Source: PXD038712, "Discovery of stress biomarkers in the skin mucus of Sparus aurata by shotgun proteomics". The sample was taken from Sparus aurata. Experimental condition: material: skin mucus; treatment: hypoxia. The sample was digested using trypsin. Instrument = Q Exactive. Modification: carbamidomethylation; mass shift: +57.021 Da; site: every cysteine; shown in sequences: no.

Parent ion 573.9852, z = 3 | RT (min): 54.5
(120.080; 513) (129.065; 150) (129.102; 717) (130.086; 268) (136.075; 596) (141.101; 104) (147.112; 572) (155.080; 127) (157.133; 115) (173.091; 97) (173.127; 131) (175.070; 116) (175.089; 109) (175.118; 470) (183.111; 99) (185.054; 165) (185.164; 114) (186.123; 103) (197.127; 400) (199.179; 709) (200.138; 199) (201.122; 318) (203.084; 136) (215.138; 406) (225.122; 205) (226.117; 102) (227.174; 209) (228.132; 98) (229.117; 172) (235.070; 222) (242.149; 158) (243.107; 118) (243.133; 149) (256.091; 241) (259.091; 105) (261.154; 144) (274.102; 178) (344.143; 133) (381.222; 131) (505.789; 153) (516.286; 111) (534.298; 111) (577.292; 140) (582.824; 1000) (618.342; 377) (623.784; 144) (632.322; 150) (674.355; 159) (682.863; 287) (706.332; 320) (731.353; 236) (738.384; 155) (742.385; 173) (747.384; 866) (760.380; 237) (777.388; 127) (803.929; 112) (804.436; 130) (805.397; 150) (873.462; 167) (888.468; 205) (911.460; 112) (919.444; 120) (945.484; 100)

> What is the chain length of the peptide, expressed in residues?
16 residues.

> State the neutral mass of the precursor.
A neutral mass of 1718.934 Da follows from (m/z − 1.00728) × 3.

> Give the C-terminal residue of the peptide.
Arginine, i.e. R.

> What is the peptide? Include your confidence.
IIEEAPGPGISPEVRR (99%)

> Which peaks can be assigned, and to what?
y1 175.118 | a2 199.179 | int APG 226.117 | b2 227.174 | y9^2+ 505.789 | y10^2+ 534.298 | y11^2+ 582.824 | y12^2+ 618.342 | y13-17^2+ 674.355 | y13^2+ 682.863 | y14-18^2+ 738.384 | y14^2+ 747.384 | y15^2+ 803.929 | y15^2+ 13C 804.436

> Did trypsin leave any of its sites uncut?
Yes; the enzyme missed 1, after R15.

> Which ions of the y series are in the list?
y1, y9, y10, y11, y12, y13, y14 and y15.

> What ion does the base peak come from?
The signal at m/z 582.824 is annotated y11^2+: the last 11 residues (PGPGISPEVRR), charge 2+.

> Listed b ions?
b2.